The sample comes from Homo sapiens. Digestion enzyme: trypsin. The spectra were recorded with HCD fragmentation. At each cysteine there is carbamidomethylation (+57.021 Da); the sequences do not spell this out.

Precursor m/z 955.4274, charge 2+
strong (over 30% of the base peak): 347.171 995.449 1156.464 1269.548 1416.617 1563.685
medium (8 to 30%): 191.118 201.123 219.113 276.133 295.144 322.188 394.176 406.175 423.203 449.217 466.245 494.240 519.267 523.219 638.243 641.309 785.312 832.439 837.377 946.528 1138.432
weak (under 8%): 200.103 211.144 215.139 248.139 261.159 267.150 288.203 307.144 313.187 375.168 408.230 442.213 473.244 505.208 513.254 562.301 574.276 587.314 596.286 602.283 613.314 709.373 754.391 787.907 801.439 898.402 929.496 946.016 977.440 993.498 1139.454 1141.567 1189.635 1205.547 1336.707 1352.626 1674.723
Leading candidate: FAQFFLCPLFDESCK via the M+1 peak
Probability correct: 90%
Mods: only the fixed ones
Chemical formula: C89H125N19O24S2
Monoisotopic mass: 1907.8586 Da
Share of listed intensity explained: 40%
Cleavages seen: 12 of 14
From protein: Insulin-degrading enzyme (IDE, P14735)
Position in protein: 165-179
What each peak is:
y8	995.449
b3	347.171
y6	785.312
y5	638.243
b2	219.113
b4	494.240
y4	523.219
y3	394.176
b5	641.309
a4	466.245
int QFF	423.203
a2	191.118
y13-NH3 2+	837.377
int FFL	408.230
y7	898.402
y2	307.144
y8-H2O	977.440
a5	613.314
y4-H2O	505.208
int PLFDE	602.283
b6	754.391